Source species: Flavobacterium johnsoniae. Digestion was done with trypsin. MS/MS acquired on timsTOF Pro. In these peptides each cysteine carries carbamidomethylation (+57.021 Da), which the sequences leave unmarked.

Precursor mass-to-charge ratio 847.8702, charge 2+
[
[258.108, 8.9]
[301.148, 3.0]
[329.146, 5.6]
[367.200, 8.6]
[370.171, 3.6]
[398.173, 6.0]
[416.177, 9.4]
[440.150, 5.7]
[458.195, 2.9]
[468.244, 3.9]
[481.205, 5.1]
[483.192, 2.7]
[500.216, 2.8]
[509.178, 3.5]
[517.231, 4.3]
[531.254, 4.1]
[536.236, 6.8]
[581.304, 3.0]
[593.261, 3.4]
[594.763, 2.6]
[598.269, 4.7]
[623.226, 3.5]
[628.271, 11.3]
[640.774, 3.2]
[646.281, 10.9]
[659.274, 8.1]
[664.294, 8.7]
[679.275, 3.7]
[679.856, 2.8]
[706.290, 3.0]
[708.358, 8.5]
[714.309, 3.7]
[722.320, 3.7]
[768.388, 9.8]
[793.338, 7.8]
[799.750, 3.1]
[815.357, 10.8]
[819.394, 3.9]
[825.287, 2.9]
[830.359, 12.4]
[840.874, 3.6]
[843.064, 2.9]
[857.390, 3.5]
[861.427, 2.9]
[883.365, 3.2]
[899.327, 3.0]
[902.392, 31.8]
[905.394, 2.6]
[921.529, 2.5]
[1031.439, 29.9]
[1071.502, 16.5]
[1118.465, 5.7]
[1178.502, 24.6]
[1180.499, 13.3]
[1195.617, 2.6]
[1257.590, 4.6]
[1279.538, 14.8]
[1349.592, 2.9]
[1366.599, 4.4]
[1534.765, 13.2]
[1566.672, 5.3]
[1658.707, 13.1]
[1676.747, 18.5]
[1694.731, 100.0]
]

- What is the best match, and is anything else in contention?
  AGEASTFESTDMTGYK, very high

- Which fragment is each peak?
  b3 = 258.108 | a4 = 301.148 | b4 = 329.146 | y3 = 367.200 | b5-H2O = 398.173 | b5 = 416.177 | y4 = 468.244 | b6 = 517.231 | b7-H2O = 646.281 | b7 = 664.294 | y6 = 714.309 | b8 = 793.338 | y7 = 815.357 | y8 = 902.392 | y9 = 1031.439 | y10 = 1178.502 | y11 = 1279.538 | y12 = 1366.599 | y14 = 1566.672 | prec = 1694.731

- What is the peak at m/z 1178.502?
  Identity of m/z 1178.502: y10 - the last 10 residues (FESTDMTGYK), charge 1+.

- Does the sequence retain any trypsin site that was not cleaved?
  None present.

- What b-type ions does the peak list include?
  b3, b4, b5, b6, b7 and b8.